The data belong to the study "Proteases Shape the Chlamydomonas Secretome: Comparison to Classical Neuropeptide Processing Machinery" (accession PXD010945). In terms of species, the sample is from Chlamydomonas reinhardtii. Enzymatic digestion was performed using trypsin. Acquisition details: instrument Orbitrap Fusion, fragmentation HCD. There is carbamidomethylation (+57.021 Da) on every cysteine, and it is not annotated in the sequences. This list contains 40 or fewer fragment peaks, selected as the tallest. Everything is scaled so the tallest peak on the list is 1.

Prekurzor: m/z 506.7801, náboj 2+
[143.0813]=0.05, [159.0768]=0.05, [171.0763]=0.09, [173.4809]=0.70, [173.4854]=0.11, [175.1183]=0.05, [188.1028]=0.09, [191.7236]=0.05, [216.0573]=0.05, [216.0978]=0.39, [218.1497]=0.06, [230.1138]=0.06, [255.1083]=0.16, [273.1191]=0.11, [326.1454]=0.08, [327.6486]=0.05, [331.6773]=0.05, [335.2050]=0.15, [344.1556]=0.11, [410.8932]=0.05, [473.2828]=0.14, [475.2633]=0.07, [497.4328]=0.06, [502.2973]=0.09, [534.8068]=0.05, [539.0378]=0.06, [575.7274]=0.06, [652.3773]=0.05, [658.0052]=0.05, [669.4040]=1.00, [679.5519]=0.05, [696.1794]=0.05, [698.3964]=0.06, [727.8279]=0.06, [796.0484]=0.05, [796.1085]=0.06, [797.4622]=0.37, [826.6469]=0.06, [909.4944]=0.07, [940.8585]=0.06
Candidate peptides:
1. NTGAPVAVQR: 0.99
Error: -0.5 ppm
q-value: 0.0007
Species: Chlamydomonas reinhardtii
Precursor neutral mass: 1011.546 Da
Order taken from the database: N1-T2, P5-V6, A7-Q9
Peak labels:
175.1183  y1
473.2828  y4
669.4040  y6
335.2050  y6++
797.4622  y8
216.0978  b2
273.1191  b3
344.1556  b4
652.3773  y6-NH3
255.1083  b3-H2O
326.1454  b4-H2O
188.1028  a2
159.0768  internal TG
230.1138  internal TGA